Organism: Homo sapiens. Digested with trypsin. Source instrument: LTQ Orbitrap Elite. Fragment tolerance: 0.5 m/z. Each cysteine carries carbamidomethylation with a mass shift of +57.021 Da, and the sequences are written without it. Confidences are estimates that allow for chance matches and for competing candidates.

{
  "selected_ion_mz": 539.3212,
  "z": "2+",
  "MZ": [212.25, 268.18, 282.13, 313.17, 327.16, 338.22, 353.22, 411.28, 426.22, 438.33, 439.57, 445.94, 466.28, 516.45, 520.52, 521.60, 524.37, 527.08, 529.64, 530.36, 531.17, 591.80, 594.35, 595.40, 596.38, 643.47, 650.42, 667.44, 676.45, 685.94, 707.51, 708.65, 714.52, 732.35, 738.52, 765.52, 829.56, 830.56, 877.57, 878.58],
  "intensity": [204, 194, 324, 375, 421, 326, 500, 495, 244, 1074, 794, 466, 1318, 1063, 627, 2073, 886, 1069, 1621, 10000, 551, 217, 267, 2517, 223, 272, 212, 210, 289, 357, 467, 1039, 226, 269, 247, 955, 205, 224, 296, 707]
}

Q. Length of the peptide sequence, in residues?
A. It contains 10 residues.

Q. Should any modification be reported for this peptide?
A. Yes. To report: a heavy SILAC label on R10.

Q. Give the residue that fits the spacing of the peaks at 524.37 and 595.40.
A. The gap equals 71.03 and corresponds to alanine (A), which has a residue mass of 71.04.

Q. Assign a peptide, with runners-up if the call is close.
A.
1. QAIGIALETR[+6.0201] [near certain, 99%]

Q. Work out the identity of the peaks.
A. prec-H2O++ at 530.36 | y(5) at 595.40 | b(5)-NH3 at 466.28 | y(6) at 708.65 | y(7) at 765.52 | y(4) at 524.37 | y(8) at 878.58 | b(4)-NH3 at 353.22 | y(3) at 411.28 | b(3) at 313.17 | y(2) at 282.13 | y(5) 13C at 596.38 | b(7)-NH3 at 650.42 | b(7) at 667.44

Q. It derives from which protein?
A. 26S proteasome non-ATPase regulatory subunit 1 (PSMD1, Q99460), residues 149 to 158.